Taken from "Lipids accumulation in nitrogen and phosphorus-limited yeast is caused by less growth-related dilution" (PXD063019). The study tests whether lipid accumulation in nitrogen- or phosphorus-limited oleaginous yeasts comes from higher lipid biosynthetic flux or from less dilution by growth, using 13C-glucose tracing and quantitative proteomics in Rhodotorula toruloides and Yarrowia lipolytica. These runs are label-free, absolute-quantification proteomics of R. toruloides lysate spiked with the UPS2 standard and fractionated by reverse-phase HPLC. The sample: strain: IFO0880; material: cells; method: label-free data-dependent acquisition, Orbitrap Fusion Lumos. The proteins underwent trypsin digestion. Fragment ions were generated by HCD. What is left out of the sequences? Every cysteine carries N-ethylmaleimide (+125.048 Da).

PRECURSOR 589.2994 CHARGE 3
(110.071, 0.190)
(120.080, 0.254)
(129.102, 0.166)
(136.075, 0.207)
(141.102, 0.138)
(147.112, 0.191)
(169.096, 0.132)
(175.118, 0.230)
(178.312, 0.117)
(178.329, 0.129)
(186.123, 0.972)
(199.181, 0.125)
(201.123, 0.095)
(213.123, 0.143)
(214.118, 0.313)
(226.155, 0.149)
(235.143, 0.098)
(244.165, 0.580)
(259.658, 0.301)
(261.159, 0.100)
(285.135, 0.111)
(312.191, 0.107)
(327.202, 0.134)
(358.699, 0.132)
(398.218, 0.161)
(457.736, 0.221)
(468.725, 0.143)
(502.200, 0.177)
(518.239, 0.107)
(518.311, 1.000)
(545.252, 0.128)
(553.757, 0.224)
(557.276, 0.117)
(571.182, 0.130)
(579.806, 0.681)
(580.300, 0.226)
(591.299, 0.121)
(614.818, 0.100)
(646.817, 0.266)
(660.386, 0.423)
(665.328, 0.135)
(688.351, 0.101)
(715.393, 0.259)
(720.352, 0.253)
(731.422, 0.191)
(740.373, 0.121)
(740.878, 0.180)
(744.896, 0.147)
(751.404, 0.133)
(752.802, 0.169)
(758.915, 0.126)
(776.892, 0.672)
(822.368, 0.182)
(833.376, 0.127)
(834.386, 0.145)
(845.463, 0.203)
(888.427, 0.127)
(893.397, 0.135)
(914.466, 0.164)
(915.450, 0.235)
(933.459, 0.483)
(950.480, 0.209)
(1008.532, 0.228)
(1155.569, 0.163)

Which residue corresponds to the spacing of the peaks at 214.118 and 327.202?
Peak-to-peak difference 113.084; matches leucine or isoleucine (L/I), residue mass 113.084.

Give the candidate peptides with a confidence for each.
NVIFHM(ox)YNAAAPVFR
Reliability: 99%

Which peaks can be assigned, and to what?
- 110.071: H immonium
- 120.080: F immonium
- 136.075: Y immonium
- 141.102: AP-28 internal
- 169.096: AP internal
- 175.118: y1
- 186.123: a2
- 214.118: b2
- 259.658: y4^2
- 261.159: IF internal
- 285.135: FH internal
- 327.202: b3
- 398.218: IFH internal
- 518.239: b8^2
- 518.311: y4
- 545.252: b9-17^2
- 553.757: b9^2
- 614.818: y11-64^2
- 646.817: y11^2
- 660.386: y6
- 688.351: y12-64^2
- 720.352: y12^2
- 731.422: y7
- 744.896: y13-64^2
- 776.892: y13^2
- 845.463: y8
- 1008.532: y9
- 1155.569: y10

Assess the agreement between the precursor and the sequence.
Using the theoretical m/z of 589.2996, one obtains an error of -0.4 ppm.

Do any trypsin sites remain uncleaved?
None.

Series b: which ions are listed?
b2, b3, b8 and b9.